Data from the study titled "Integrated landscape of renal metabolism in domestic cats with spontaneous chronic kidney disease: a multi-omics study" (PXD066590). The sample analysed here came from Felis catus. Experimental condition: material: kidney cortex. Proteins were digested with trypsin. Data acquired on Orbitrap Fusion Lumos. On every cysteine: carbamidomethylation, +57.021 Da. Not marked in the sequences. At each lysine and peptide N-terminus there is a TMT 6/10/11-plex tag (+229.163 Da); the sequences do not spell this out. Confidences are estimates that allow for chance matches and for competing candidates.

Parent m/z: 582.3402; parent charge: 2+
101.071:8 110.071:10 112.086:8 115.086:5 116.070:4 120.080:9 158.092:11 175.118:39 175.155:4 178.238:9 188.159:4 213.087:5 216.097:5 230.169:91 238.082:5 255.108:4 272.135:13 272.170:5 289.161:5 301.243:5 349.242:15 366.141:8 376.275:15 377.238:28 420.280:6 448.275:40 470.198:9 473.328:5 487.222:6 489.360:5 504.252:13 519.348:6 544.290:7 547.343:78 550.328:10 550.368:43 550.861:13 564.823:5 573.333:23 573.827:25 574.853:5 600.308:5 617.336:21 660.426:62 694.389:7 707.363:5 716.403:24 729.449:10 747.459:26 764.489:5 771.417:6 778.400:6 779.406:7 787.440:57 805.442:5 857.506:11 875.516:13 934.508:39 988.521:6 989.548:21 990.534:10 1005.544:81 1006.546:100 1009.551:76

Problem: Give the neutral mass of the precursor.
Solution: A neutral mass of 1162.666 Da follows from (m/z − 1.00728) × 2.

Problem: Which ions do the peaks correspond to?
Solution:
mz,ion
175.12,y_1 +R
289.16,y_2 +N
504.25,y_4 +SQ
617.34,y_5 +L
716.40,y_6 +V
787.44,y_7 +A
377.24,b_1 +F
448.28,b_2 +A
547.34,b_3 +V
660.43,b_4 +L
747.46,b_5 +S
875.52,b_6 +Q
158.09,y_1-NH3
272.14,y_2-NH3
487.22,y_4-NH3
600.31,y_5-NH3
729.45,b_5-H2O
857.51,b_6-H2O
349.24,a_1
420.28,a_2
519.35,a_3
573.33,precursor-H2O++
573.83,precursor-NH3++
216.10,int(SQ)
101.07,imm. Q
112.09,imm. R-NH3
120.08,imm. F
230.17,whole tag

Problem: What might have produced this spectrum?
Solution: {"FAVLSQNR": 0.99}

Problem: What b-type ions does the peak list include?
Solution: b1, b2, b3, b4, b5 and b6.

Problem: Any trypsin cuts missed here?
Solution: Missed cleavages: none.

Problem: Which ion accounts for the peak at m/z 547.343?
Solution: The peak at m/z 547.343 is the ion b_3, which here means the first 3 residues (FAV), charge 1+.